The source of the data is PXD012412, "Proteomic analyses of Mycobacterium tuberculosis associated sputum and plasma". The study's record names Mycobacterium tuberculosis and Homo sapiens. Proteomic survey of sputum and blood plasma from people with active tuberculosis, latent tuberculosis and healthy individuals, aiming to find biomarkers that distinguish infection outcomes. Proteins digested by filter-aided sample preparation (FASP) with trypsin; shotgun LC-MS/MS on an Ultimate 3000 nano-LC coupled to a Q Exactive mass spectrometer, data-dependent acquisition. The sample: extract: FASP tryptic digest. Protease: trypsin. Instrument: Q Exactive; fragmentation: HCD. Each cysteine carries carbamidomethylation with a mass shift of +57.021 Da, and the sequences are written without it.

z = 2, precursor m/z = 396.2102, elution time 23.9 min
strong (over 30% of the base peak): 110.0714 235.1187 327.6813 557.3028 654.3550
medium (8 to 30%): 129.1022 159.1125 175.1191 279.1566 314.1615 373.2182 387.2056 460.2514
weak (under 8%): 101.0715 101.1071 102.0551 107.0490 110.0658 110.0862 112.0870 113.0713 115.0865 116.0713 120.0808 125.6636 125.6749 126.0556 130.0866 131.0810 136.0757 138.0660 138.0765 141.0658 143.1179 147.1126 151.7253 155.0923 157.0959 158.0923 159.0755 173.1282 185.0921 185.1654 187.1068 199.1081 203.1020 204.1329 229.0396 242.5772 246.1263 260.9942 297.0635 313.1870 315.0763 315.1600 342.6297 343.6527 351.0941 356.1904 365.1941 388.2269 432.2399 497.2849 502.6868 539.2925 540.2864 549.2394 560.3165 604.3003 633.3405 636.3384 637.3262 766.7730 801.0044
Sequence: HPPSPTR - very high
PTMs: none; Molecular formula: C34H54N12O10; Monoisotopic mass: 790.4086 Da; Precursor mass error: -3.5 ppm; Matched intensity: 70%; Bonds covered: 5 of 6; Species: Homo sapiens; Measured neutral mass: 790.406 Da
Fragment ions: [(110.0714, "immonium H"), (557.3028, "y5"), (327.6813, "y6^2+"), (654.3550, "y6"), (235.1187, "b2"), (387.2056, "parent-H2O^2+"), (279.1566, "y5^2+"), (175.1191, "y1"), (460.2514, "y4"), (314.1615, "b3-H2O"), (373.2182, "y3"), (539.2925, "y5-H2O"), (185.0921, "int(PS)"), (158.0923, "y1-NH3"), (637.3262, "y6-NH3"), (356.1904, "y3-NH3"), (112.0870, "immonium R-NH3"), (199.1081, "int(PT)"), (157.0959, "int(PS-CO)")]